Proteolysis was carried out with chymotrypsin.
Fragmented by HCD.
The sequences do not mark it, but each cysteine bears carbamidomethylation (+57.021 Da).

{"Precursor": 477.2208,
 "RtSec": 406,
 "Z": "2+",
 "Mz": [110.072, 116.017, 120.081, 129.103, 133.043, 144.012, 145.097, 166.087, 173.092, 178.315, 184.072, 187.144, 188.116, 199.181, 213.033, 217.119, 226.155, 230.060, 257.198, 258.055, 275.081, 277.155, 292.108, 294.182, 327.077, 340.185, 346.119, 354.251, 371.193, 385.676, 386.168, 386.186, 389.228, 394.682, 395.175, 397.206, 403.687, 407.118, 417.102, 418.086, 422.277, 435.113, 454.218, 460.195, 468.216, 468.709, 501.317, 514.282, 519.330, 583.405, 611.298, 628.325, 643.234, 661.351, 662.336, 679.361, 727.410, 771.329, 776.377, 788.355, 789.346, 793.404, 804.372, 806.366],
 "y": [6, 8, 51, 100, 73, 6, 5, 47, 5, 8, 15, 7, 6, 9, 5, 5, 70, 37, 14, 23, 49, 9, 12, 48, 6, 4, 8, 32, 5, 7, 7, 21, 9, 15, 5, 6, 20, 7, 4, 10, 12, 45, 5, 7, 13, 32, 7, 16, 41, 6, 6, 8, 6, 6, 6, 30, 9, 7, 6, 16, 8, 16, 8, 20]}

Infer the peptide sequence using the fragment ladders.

The neutral mass of the precursor (m/z 477.2208, 2+) is 952.427 Da.

From the C-terminus, the y series, with water plus one proton (19.018) as its origin:
y1 166.087: +147.069 = F
y2 294.182: +128.095 = K
y3 422.277: +128.095 = K
y4 519.330: +97.053 = P
y5 679.361: +160.031 = C(+57.02)
y6 793.404: +114.043 = N
Between the last y ion and the whole peptide (MH+): 160.03 = C(+57.02)

b-ion ladder, read starting at the N-terminus, from a single proton (1.007):
b2 275.081: +274.074 = maybe C(+57.02) + N; order not shown
b3 435.113: +160.032 = C(+57.02)
b? 788.355: +353.242 = an unread stretch
From the final b ion to the full peptide (MH+, water subtracted): 147.07 = F

Record: peptide CNCPKKF, matched; mass 952.426 Da, calculated.

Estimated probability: 0.99
Annotation:
  166.09 y1
  294.18 y2
  422.28 y3
  519.33 y4
  679.36 y5
  340.19 y5^2+
  793.40 y6
  397.21 y6^2+
  275.08 b2
  435.11 b3
  788.36 b6
  394.68 b6^2+
  277.16 y2-NH3
  501.32 y4-H2O
  662.34 y5-NH3
  776.38 y6-NH3
  258.06 b2-NH3
  417.10 b3-H2O
  418.09 b3-NH3
  643.23 b5-NH3
  771.33 b6-NH3
  385.68 b6-H2O^2+
  386.17 b6-NH3^2+
  133.04 a1
  407.12 a3
  468.22 p-H2O^2+
  468.71 p-NH3^2+
  226.16 internal PK
  257.20 internal KK
  354.25 internal PKK
  386.19 internal CPK
  514.28 internal CPKK
  120.08 imm(F)